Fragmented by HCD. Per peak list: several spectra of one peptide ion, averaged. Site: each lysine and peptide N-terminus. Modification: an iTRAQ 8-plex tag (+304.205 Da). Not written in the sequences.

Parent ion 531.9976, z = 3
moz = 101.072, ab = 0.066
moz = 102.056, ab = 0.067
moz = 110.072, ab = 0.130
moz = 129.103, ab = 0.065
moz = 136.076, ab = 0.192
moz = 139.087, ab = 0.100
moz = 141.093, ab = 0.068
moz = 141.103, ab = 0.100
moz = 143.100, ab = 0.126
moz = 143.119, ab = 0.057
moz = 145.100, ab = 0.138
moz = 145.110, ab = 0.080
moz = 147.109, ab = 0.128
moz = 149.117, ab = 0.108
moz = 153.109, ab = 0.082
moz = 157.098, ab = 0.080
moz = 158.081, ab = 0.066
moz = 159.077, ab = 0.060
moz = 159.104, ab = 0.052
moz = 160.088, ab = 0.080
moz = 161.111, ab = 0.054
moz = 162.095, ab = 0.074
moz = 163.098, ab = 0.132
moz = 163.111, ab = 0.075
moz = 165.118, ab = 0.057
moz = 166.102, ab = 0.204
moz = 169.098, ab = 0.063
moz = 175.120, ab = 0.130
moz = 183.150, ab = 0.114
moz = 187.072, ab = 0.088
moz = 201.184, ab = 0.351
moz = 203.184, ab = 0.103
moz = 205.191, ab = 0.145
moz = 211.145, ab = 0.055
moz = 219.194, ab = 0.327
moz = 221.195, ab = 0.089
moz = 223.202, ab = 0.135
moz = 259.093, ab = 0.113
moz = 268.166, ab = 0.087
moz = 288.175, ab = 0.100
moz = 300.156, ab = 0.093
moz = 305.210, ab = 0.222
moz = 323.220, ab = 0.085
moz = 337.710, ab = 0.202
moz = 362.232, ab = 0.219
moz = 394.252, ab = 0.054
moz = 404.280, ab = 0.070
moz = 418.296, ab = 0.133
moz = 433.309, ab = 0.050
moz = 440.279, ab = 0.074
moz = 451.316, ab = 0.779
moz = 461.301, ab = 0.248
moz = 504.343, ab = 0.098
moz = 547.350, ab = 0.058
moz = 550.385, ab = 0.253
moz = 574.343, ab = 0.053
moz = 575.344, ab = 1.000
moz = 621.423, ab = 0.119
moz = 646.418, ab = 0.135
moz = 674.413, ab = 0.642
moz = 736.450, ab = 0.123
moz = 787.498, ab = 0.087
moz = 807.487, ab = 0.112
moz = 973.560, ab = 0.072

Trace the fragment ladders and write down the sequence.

Precursor (3+) at m/z 531.9976: neutral mass 1592.971 Da.

The y series goes from the C-terminus, and its starting value is water plus a proton (19.018):
y1 451.316: +432.298 = K(+304.21)
y2 550.385: +99.069 = V
y3 621.423: +71.038 = A
y4 736.450: +115.027 = D
y5 807.487: +71.037 = A
Step from the final y ion to the whole peptide (MH+): 786.49 = a stretch that the mass alone does not identify

b ladder, read from the N-terminal end, beginning with a proton (1.007):
b1 362.232: +361.225 = G with the terminal +304.21
b2 461.301: +99.069 = V
b3 575.344: +114.043 = N
b4 674.413: +99.069 = V
b5 787.498: +113.085 = L/I
b? 973.560: +186.062 = maybe W, or A + D, or E + G; order not shown
Subtracting water and the last b ion from MH+: 602.41 = a stretch that the mass alone does not identify

The peptide that matches is GVNVLADAVK, with a calculated mass of 1592.971 Da. The mass differences alone cannot distinguish L from I.

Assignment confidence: confident, 99%
Fragment matches: AD-CO internal 159.077, AD internal 187.072, LAD internal 300.156, intact tag 305.210, b1 362.232, a2 433.309, y1 451.316, b2 461.301, a3 547.350, y2 550.385, b3 575.344, y3 621.423, a4 646.418, b4 674.413, y4 736.450, b5 787.498, y5 807.487, b7 973.560